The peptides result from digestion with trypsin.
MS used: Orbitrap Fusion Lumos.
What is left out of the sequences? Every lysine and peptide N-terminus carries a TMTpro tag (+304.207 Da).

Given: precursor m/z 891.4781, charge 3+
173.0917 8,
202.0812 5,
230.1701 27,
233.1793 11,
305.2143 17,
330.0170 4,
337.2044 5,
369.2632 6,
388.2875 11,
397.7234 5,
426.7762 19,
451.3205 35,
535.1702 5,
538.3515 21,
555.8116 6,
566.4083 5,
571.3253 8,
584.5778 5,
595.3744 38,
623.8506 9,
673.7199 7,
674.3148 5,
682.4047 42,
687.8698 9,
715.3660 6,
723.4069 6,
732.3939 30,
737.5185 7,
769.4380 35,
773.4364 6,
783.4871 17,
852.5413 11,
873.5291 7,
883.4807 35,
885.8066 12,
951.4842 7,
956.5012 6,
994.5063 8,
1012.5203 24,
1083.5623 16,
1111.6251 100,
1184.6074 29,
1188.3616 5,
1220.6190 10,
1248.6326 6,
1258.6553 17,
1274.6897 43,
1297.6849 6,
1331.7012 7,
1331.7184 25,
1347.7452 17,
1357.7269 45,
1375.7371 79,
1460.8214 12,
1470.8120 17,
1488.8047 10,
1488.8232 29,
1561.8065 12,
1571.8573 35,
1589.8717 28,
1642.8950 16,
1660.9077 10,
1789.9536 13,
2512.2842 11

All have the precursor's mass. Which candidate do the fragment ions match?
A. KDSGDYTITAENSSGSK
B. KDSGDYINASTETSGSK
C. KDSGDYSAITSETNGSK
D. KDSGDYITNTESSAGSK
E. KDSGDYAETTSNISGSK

A, sequence KDSGDYTITAENSSGSK.

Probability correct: 99%
Interpreted peaks: 451.32 [y1], 538.35 [y2], 595.37 [y3], 682.40 [y4], 769.44 [y5], 883.48 [y6], 1012.52 [y7], 1083.56 [y8], 1184.61 [y9], 1297.68 [y10], 1561.81 [y12], 737.52 [b1], 369.26 [b1++], 852.54 [b2], 426.78 [b2++], 1111.63 [b5], 1274.69 [b6], 1375.74 [b7], 1488.82 [b8], 1589.87 [b9], 1660.91 [b10], 1789.95 [b11], 994.51 [y7-H2O], 1357.73 [b7-H2O], 1470.81 [b8-H2O], 1571.86 [b9-H2O], 1642.90 [b10-H2O], 1347.75 [a7], 1460.82 [a8], 885.81 [p-NH3+++], 173.09 [internal TA], 202.08 [internal NS], 305.21 [cleaved tag]